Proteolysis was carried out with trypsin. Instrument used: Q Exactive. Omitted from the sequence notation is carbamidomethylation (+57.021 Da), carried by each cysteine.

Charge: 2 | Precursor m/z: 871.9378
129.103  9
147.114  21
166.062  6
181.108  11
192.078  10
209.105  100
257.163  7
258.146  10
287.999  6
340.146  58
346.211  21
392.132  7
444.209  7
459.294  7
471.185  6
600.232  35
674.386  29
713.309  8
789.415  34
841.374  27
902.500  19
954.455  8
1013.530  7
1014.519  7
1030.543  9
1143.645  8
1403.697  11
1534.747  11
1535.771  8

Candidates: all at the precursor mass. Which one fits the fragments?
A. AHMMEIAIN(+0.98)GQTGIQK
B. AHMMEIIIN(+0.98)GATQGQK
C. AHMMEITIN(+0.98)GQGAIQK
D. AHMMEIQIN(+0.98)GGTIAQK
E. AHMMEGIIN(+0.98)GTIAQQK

It's D: AHMMEIQIN(+0.98)GGTIAQK. Number of matched b and y ions: 11 for A, 10 for B, 11 for C, 16 for D and 8 for E.

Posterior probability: 99%
Assigned peaks: y1 +K (147.11), y3 +AQ (346.21), y4 +I (459.29), y7 +GGT (674.39), y8 +N(+0.98) (789.42), y9 +I (902.50), y10 +Q (1030.54), y11 +I (1143.65), y14 +MME (1534.75), b2 +AH (209.11), b3 +M (340.15), b4 +M (471.19), b5 +E (600.23), b6 +I (713.31), b7 +Q (841.37), b8 +I (954.46), y1-H2O (129.10), y2-H2O (257.16), y2-NH3 (258.15), y10-NH3 (1013.53), a2 (181.11), internal-MME (392.13)